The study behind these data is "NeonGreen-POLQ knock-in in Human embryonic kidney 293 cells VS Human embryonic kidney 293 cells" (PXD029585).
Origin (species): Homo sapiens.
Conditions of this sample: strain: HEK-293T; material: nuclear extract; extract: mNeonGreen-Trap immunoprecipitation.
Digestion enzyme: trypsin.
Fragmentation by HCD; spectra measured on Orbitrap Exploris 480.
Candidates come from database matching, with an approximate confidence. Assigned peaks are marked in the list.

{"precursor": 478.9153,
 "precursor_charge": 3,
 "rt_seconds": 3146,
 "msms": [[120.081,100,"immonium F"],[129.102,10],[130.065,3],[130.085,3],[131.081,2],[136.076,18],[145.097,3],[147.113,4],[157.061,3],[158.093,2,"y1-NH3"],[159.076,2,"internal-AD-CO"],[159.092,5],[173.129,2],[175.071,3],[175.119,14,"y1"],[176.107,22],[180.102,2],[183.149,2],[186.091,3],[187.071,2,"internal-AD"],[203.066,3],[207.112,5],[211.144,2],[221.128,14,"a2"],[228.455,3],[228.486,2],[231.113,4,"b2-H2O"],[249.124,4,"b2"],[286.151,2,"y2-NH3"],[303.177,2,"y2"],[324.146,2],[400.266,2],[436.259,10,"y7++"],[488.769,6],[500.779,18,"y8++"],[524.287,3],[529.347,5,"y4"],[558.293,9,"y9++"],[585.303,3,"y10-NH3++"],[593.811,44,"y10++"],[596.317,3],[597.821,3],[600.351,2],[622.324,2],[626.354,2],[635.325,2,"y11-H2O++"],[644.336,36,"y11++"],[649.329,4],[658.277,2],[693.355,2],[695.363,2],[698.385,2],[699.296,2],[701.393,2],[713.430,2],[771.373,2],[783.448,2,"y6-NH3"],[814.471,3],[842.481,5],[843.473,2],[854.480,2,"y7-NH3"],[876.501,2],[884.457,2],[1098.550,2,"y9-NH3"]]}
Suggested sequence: FTADEARDLIQR (0.99)
PTMs: none
Molecular formula: C61H99N19O21
Theoretical neutral mass: 1433.7263 Da
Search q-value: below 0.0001
From protein: Pre-mRNA-processing-splicing factor 8 (PRPF8, Q6P2Q9)
Residues: 1101-1112
Protein's organism: Homo sapiens
Neutral mass: 1433.724 Da
Order taken from the database: A6-D8